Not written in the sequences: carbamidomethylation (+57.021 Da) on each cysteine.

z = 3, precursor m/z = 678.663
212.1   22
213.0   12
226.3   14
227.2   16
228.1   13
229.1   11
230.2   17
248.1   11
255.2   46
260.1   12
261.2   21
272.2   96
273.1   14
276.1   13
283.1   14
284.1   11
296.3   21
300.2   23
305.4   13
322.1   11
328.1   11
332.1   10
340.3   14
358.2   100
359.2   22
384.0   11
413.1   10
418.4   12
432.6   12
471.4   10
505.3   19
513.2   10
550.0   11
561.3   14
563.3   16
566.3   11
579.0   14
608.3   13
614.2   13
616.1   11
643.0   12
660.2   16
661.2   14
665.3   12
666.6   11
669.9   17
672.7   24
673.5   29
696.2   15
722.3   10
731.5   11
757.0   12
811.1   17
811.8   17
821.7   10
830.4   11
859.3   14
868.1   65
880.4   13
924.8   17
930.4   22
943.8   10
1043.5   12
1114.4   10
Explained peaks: y_3 at 261.2; a_2 at 272.2; b_2 at 300.2; y_4 at 358.2; y_4 13C at 359.2; y_5 at 505.3; y_10^2 at 563.3; p-18^3 at 672.7; y_15^2 at 868.1; y_16^2 at 924.8
Likeliest peptide: WLLTEHEDRGYEFPGGK, probability 0.99
Molecular formula: C93H132N24O28
Share of listed intensity explained: 35%
Backbone bonds with an ion: 6 of 16
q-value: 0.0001
Protein: Putative 8-oxo-dGTP diphosphatase YtkD (ytkD, O35013)
Species: Bacillus subtilis
Residues whose order the peaks leave open: L3-E7, D8-E12, G15-K17

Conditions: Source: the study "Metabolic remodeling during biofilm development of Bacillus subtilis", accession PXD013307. The sample was obtained from Bacillus subtilis subsp. subtilis NCIB 3610 = ATCC 6051 = DSM 10. Experimental condition: strain: NCIB 3610; material: pellicle biofilm cells; time: 32 h. Digested with trypsin. The peptide ions were fragmented by HCD. Fragment m/z values are accurate only to about 0.5.